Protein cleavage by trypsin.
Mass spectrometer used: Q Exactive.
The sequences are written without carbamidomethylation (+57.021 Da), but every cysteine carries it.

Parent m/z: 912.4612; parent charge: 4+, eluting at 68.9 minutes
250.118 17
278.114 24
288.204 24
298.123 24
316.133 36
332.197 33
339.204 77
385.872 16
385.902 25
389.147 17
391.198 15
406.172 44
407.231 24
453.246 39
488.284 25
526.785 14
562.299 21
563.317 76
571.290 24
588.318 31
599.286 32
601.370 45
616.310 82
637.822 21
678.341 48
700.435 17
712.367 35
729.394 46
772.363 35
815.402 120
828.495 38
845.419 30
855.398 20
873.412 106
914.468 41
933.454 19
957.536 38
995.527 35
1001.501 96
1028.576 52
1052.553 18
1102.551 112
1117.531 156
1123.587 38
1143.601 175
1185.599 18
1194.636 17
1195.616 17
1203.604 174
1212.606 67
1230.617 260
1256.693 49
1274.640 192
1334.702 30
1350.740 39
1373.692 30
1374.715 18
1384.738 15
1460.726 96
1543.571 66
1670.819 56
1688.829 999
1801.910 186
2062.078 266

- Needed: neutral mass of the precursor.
  3645.816 Da [(m/z − 1.00728) × 4].

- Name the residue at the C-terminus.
  The residue is arginine (R).

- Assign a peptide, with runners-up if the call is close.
  * KWEEAQTPFIPLQNYIPMSVATTSVHDSSTLR: very strong

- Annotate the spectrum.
  y16	1688.829
b10	1230.617
y12	1274.640
y17	1801.910
y11	1203.604
b9	1117.531
y7	815.402
y10	1102.551
b7	873.412
y14	1460.726
y9	1001.501
int PLQNY	616.310
int PLQ	339.204
y5	563.317
b10-H2O	1212.606
y16-H2O	1670.819
y6	678.341
int PLQNYI	729.394
int QNY	406.172
y8	914.468
int PLQN	453.246
int PMS	316.133
b6	772.363
b12-NH3^2+	712.367
y13	1373.692
a7	845.419
int PMS-H2O	298.123
int NY	278.114
y2	288.204
y12^2+	637.822
b7-H2O	855.398
y11-H2O	1185.599
int NY-CO	250.118
int NYI	391.198

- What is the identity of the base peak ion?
  Ion: y16. m/z: 1688.829. Corresponds to the last 16 residues (PMSVATTSVHDSSTLR), charge 1+.

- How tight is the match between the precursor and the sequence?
  With a calculated m/z of 912.4607, the error comes to +0.5 ppm.